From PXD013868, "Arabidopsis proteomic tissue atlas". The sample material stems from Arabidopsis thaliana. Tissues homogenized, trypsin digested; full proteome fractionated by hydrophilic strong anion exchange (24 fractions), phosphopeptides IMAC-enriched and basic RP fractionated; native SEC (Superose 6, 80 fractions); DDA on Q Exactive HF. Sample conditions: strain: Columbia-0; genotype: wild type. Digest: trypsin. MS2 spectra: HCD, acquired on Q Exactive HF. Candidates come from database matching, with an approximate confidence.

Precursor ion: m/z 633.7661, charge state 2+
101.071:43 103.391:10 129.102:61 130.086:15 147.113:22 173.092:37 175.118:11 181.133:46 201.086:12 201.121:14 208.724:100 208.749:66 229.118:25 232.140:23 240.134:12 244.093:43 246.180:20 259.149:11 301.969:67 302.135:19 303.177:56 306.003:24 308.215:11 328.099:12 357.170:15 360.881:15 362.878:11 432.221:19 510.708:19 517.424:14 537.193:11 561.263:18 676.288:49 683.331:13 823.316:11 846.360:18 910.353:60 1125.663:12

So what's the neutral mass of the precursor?
1265.518 Da, where the mass equals 2 times (m/z − 1.00728).

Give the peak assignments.
imm(Q) = 101.071; y1 = 175.118; a2 = 201.121; b2 = 229.118; y2 = 232.140; y3 = 303.177; b3 = 357.170; y4 = 432.221; y9-18^2 = 510.708; y5 = 561.263; y6 = 676.288; y7 = 823.316; y8-64 = 846.360; y8 = 910.353

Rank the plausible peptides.
LDQSM[+15.9949]DEEAGR
ID confidence: 0.99

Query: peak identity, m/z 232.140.
m/z 232.140 represents y2, namely the last 2 residues (GR), charge 1+.

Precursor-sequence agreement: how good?
The calculated m/z equals 633.7670; accordingly, the error equals -1.4 ppm.

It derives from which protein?
Potassium transporter 11 (POT11, O64769), residues 32 to 42; number of other genes with the same peptide: 4.

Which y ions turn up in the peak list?
y1, y2, y3, y4, y5, y6, y7 and y8.